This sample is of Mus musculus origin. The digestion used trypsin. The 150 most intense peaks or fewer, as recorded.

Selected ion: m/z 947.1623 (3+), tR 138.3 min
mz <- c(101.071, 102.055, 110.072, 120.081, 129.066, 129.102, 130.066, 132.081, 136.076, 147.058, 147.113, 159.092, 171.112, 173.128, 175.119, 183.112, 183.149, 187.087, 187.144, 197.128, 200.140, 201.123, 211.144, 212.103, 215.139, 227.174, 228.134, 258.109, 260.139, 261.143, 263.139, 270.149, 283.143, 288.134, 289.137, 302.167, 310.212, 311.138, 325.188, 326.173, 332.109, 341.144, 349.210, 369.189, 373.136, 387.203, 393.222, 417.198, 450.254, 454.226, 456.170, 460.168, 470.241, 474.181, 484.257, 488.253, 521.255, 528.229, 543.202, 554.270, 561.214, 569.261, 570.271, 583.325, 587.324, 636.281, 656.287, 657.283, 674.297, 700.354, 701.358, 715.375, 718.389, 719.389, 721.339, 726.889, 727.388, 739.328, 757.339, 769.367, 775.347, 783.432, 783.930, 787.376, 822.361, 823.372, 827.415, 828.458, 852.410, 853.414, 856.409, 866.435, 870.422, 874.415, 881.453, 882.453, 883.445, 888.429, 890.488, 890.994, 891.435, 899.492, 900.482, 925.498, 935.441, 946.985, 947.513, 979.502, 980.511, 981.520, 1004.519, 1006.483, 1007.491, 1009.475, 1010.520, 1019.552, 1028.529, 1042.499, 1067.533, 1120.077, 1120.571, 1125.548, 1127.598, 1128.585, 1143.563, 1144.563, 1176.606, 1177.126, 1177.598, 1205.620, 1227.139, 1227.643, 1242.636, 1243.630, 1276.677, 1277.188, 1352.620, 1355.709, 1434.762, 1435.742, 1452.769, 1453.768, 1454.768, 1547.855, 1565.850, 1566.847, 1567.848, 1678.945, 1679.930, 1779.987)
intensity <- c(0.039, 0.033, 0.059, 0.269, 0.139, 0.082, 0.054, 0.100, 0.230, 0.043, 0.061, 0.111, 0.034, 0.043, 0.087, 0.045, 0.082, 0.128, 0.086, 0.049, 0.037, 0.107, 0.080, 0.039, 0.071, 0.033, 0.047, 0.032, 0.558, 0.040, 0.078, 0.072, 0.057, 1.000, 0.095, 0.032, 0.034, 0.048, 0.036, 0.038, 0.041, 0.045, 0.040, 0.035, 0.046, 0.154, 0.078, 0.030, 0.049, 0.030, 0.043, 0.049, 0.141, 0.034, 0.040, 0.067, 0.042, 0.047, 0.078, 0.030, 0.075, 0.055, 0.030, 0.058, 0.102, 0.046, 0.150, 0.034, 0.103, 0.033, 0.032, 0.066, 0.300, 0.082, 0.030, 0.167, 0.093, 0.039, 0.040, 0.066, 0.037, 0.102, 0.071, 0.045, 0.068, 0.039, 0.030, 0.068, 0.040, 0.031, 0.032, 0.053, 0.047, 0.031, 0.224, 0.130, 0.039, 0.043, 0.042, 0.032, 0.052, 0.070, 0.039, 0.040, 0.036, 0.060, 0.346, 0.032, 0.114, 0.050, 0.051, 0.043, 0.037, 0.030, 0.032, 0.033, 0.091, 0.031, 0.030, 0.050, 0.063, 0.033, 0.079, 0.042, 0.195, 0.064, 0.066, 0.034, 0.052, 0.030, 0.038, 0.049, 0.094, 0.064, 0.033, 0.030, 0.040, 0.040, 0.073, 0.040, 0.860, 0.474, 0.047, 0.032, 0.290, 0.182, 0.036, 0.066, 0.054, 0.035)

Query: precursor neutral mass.
The calculation (m/z − 1.00728) × 3 returns 2838.465 Da.

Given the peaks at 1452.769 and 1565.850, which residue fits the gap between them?
The residue mass of leucine or isoleucine (L/I) is 113.084, which matches the gap of 113.081.

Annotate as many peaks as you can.
101.07 immonium Q; 102.06 immonium E; 110.07 immonium H; 129.10 y1-H2O; 147.11 y1; 159.09 immonium W; 173.13 VT-CO internal; 183.11 VT-H2O internal; 183.15 LP-CO internal; 187.14 TL-CO internal; 197.13 TL-H2O internal; 201.12 VT internal; 211.14 LP internal; 215.14 TL internal; 227.17 IL internal; 258.11 EQ internal; 260.14 a2; 261.14 a2 M+1; 288.13 b2; 289.14 b2 M+1; 310.21 PLV internal; 332.11 SDE internal; 349.21 y3; 369.19 b3-H2O; 373.14 DEQ internal; 387.20 b3; 417.20 TLSD internal; 450.25 y4; 460.17 SDEQ internal; 470.24 b4-H2O; 474.18 DEQT internal; 488.25 b4; 583.33 b5-H2O; 587.32 y5; 715.38 y6; 726.89 y13^2+; 727.39 y13^2+ M+1; 783.43 y14^2+; 783.93 y14^2+ M+1; 828.46 y7; 890.49 y16^2+; 890.99 y16^2+ M+1; 899.49 y8; 1010.52 y9-H2O; 1028.53 y9; 1042.50 b9-H2O; 1120.08 y20^2+; 1120.57 y20^2+ M+1; 1125.55 y10-H2O; 1143.56 y10; 1144.56 y10 M+1; 1176.61 y21^2+; 1227.14 y22^2+; 1227.64 y22^2+ M+1; 1242.64 y11; 1243.63 y11 M+1; 1276.68 y23^2+; 1277.19 y23^2+ M+1; 1355.71 y12; 1434.76 y13-H2O; 1435.74 y13-NH3; 1452.77 y13; 1453.77 y13 M+1; 1454.77 y13 M+2; 1547.86 y14-H2O; 1565.85 y14; 1566.85 y14 M+1; 1567.85 y14 M+2; 1678.95 y15; 1779.99 y16

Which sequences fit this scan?
TWVTLSDEQTILPLVDEALQHTTTK, probability 0.99

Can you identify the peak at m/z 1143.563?
m/z 1143.563 corresponds to y10, i.e. the last 10 residues (DEALQHTTTK), charge 1+.

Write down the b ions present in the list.
b2, b3 and b4.

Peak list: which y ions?
y1, y3, y4, y5, y6, y7, y8, y9, y10, y11, y12, y13, y14, y15, y16, y20, y21, y22 and y23.

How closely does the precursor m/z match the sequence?
By calculation the m/z is 947.1623, which means an error of 0.0 ppm.